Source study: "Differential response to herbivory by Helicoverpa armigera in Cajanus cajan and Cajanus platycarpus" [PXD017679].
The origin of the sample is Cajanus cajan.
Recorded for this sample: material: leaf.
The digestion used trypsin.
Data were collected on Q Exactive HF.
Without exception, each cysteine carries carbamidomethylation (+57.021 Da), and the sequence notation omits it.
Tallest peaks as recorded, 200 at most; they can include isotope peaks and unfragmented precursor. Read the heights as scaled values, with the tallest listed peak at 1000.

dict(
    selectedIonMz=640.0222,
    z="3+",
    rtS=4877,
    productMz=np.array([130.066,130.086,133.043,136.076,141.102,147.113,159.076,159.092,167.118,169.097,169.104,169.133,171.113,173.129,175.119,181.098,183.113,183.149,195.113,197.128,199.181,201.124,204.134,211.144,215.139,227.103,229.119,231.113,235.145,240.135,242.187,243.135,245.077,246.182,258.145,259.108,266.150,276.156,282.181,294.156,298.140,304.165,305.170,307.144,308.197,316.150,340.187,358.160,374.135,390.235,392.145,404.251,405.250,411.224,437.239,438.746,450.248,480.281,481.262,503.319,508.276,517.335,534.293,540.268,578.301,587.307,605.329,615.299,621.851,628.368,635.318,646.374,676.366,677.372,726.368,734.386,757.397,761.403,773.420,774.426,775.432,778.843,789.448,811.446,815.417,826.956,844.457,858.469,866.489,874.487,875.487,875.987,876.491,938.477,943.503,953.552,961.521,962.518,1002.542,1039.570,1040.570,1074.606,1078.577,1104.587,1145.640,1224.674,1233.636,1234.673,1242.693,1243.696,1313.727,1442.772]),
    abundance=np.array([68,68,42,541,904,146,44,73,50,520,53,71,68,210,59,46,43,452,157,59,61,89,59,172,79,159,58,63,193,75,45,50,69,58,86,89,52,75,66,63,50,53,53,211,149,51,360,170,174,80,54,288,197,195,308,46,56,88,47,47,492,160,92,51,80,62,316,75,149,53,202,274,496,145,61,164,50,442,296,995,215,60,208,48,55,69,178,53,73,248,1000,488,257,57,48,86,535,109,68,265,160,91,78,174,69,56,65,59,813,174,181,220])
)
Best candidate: APPPIEAPALSLDELKEK - secure
Modifications: none | Elemental formula: C87H144N20O28 | Explained intensity: 68% | Measured neutral mass: 1917.045 Da
Labelled peaks: 130.066 y2-NH3++, 130.086 y1-NH3, 141.102 a2, 147.113 y1, 167.118 internal-PP-CO, 169.097 b2, 173.129 internal-LS-CO, 183.113 internal-LS-H2O, 183.149 internal-PI-CO, 195.113 internal-PP, 201.124 internal-LS, 211.144 internal-PI, 215.139 internal-IE-CO, 229.119 internal-LD, 240.135 internal-APA, 242.187 internal-LK, 243.135 internal-IE, 245.077 internal-DE, 258.145 y2-H2O, 266.150 b3, 276.156 y2, 282.181 internal-PAL, 298.140 internal-EAP, 308.197 internal-PPI, 316.150 internal-SLD, 340.187 internal-PIE, 358.160 internal-LDE, 404.251 y3, 405.250 internal-PPPI, 411.224 internal-PIEA, 437.239 internal-PPIE, 481.262 y8++, 508.276 internal-PPIEA, 517.335 y4, 534.293 internal-PPPIE, 605.329 b6, 621.851 y11++, 628.368 y5-H2O, 646.374 y5, 676.366 b7, 677.372 b7 isotope, 761.403 y6, 773.420 b8, 826.956 y15++, 844.457 b9, 874.487 y7, 875.487 y16++, 875.987 y16++ isotope, 876.491 y16++ 2nd isotope, 943.503 y8-H2O, 961.521 y8, 962.518 y8 isotope, 1074.606 y9, 1145.640 y10, 1224.674 y11-H2O, 1242.693 y11, 1243.696 y11 isotope, 1313.727 y12, 1442.772 y13